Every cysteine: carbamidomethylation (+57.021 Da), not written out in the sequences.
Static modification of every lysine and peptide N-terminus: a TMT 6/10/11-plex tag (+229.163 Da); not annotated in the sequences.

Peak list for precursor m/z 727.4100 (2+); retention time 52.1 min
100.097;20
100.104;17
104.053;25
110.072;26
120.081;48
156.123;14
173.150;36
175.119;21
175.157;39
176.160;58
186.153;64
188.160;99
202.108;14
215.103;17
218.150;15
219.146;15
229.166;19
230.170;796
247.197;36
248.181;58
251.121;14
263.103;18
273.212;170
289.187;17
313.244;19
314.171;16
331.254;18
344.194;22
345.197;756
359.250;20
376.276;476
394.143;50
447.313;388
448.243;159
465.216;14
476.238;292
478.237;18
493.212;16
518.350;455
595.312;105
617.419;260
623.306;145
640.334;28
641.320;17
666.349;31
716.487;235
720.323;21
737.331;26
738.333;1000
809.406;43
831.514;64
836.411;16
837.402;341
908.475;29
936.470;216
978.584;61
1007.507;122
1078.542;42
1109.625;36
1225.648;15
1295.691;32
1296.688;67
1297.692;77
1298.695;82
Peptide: DMFDVVAAK
Confidence: 99%
Modifications: only the fixed ones
Molecular formula: C60[13C]8H110N12[15N]2O18S
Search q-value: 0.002
Cleavage: one end was not made by the enzyme
Marked peaks: 104.053 imm. M | 120.081 imm. F | 215.103 internal DV | 230.170 cleaved tag | 263.103 internal FD | 314.171 internal DVV | 345.197 b1 | 359.250 y1-NH3 | 376.276 y1 | 394.143 internal MFD | 447.313 y2 | 448.243 a2 | 476.238 b2 | 493.212 internal MFDV | 518.350 y3 | 595.312 a3 | 617.419 y4 | 623.306 b3 | 716.487 y5 | 720.323 b4-H2O | 738.333 b4 | 809.406 a5 | 831.514 y6 | 837.402 b5 | 908.475 a6 | 936.470 b6 | 978.584 y7 | 1007.507 b7 | 1078.542 b8 | 1109.625 y8

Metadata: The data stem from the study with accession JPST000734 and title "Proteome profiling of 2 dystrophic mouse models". Source species: Mus musculus. Recorded for this sample: strain: C57BL/6 background; material: tibialis anterior muscle; health: mixed: healthy and Duchenne muscular dystrophy models; multiplexed genotypes: wild type, mdx, mdx52 (3 mice each); fraction: IEF fraction 24. enzyme=trypsin. These are HCD spectra acquired on Q Exactive.